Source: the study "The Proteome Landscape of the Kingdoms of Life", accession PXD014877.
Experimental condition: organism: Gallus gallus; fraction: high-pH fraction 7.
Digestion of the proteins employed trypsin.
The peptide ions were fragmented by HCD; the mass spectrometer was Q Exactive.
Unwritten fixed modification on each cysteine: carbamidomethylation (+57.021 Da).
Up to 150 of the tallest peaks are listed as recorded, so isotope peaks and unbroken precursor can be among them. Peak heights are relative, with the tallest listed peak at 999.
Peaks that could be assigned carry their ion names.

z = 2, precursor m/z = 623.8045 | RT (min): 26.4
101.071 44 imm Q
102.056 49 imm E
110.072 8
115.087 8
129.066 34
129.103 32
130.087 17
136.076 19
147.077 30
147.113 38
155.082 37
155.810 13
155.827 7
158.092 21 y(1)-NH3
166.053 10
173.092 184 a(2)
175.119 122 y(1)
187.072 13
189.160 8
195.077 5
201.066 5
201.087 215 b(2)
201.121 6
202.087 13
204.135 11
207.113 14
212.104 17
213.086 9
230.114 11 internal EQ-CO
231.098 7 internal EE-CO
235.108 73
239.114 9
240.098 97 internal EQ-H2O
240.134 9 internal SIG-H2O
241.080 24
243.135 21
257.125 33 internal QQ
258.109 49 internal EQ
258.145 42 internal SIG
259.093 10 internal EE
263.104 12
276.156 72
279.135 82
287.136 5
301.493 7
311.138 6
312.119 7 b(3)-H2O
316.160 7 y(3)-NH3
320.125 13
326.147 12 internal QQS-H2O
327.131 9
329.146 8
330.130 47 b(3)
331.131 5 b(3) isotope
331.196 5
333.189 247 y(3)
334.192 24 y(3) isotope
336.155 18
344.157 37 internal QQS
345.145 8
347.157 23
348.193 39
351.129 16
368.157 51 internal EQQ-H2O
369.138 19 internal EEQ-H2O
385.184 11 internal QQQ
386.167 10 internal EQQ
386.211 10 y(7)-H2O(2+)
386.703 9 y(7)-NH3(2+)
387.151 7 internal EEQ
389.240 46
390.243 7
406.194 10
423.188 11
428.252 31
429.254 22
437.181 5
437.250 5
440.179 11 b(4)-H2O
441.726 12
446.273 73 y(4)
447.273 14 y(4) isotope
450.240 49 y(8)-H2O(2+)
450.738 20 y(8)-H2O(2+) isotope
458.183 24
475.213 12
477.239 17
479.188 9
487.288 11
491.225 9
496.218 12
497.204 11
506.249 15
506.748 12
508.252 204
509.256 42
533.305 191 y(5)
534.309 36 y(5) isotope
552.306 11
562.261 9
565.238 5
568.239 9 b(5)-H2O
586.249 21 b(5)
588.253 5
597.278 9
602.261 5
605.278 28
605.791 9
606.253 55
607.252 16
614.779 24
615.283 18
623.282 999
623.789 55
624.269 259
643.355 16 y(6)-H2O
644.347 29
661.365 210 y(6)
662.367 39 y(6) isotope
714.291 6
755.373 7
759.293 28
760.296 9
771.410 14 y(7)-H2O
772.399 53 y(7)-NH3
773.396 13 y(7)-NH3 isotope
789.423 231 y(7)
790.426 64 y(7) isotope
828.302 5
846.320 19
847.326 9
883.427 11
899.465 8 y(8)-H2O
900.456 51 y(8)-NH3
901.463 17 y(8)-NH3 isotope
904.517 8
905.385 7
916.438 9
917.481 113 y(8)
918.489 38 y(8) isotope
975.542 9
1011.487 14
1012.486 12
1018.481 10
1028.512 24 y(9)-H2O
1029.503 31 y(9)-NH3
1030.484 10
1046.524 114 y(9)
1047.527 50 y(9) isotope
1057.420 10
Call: AEEQQQSIGTR, 99%
Mods: none; Monoisotopic mass: 1245.5949 Da; Precursor error: -0.4 ppm; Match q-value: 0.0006; Protein: Perilipin (PLIN4, A0A8V1ADC3); Position in protein: 13-23; Protein's organism: Gallus gallus; Precursor neutral mass: 1245.594 Da; Order taken from the database: A1-E2, G9-T10